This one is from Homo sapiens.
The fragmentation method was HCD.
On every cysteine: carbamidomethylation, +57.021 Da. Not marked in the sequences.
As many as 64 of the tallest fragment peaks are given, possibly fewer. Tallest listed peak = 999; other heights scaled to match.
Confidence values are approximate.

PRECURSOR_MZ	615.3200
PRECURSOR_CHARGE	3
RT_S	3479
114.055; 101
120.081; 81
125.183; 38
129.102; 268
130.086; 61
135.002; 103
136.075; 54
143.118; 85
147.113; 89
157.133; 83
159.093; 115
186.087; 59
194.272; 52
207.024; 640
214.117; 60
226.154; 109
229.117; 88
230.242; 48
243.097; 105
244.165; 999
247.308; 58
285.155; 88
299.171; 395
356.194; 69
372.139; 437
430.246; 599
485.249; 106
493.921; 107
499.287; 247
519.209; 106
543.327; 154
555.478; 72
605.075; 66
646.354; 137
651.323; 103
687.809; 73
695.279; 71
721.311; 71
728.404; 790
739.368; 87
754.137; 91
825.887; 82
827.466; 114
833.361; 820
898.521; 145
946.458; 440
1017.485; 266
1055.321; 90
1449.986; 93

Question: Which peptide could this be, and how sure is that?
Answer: [Acetyl]-AEEFKGEIAVNALWPK
Chance of being right: 0.90

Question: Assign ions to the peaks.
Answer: 114.055 is b1; 120.081 is immonium F; 129.102 is y1-H2O; 130.086 is y1-NH3; 147.113 is y1; 159.093 is immonium W; 186.087 is int NA; 214.117 is int VN; 226.154 is y2-H2O; 243.097 is b2; 244.165 is y2; 285.155 is int AVN; 299.171 is y5-NH3++; 356.194 is y6-NH3++; 372.139 is b3; 430.246 is y3; 485.249 is int NALW; 519.209 is b4; 543.327 is y4; 651.323 is b12++; 728.404 is y6; 827.466 is y7; 833.361 is b7; 898.521 is y8; 946.458 is b8; 1017.485 is b9